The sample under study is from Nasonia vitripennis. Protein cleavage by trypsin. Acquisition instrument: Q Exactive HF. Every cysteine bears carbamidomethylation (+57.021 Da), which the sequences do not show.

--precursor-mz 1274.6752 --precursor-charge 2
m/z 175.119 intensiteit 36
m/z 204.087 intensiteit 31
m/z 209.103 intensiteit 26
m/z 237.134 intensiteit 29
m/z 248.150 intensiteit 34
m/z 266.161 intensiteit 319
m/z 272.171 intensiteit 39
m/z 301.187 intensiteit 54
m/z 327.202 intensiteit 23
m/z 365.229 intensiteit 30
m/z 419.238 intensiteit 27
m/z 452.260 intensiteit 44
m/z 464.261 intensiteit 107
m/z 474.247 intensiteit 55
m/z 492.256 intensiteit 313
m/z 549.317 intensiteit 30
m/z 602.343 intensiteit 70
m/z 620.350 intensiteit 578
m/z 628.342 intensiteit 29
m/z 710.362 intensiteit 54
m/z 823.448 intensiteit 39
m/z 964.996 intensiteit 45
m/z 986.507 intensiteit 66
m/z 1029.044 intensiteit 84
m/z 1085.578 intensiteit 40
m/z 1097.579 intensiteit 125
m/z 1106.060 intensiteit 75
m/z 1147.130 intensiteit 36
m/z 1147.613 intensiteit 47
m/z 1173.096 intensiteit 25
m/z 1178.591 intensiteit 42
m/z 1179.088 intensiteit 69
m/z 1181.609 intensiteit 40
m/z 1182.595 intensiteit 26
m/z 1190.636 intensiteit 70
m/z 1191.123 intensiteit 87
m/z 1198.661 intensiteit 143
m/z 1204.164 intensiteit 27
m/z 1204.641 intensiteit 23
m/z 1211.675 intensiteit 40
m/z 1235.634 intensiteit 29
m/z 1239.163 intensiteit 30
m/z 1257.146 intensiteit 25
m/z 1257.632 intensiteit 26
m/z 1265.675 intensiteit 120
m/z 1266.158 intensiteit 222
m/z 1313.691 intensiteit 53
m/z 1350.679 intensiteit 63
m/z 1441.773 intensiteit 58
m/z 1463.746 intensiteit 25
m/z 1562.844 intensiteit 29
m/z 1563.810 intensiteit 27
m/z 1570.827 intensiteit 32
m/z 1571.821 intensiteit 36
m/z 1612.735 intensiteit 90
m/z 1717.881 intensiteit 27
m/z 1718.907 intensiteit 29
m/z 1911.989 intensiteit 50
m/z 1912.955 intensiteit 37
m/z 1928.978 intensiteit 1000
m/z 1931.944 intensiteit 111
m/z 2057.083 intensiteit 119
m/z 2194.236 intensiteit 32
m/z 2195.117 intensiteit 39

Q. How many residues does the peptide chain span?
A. 21 residues in total.

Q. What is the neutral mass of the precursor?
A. 2547.336 Da [(m/z − 1.00728) × 2].

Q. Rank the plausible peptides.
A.
* APSVHKPNFEKDIVYLYQFPR | 99%

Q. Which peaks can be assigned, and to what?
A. 175.119 y1+, 237.134 VH internal, 266.161 HK internal, 272.171 y2+, 365.229 VHK internal, 419.238 y3+, 452.260 SVHK internal, 464.261 a5+, 474.247 b5-H2O+, 492.256 b5+, 549.317 PSVHK internal, 602.343 b6-H2O+, 620.350 b6+, 710.362 y5+, 823.448 y6+, 964.996 y15++, 986.507 y7+, 1029.044 y16++, 1085.578 y8+, 1097.579 y17++, 1178.591 b20-H2O++, 1179.088 b20-NH3++, 1181.609 y19-H2O++, 1190.636 y19++, 1198.661 y9+, 1235.634 b11+, 1239.163 y20++, 1265.675 parent-H2O++, 1266.158 parent-NH3++, 1313.691 y10+, 1350.679 b12+, 1441.773 y11+, 1463.746 b13+, 1562.844 b14+, 1570.827 y12+, 1571.821 y12+ 13C, 1717.881 y13+, 1911.989 y15-NH3+, 1928.978 y15+, 2057.083 y16+

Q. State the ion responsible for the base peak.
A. Identity of m/z 1928.978: y15+ - the last 15 residues (PNFEKDIVYLYQFPR), charge 1+.

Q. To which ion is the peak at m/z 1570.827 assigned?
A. At m/z 1570.827 the ion is y12+, which denotes the last 12 residues (EKDIVYLYQFPR), charge 1+.

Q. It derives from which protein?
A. Failed axon connections (A0A7M7HDJ2), residues 97 to 117 (other genes whose proteins hold it: 1).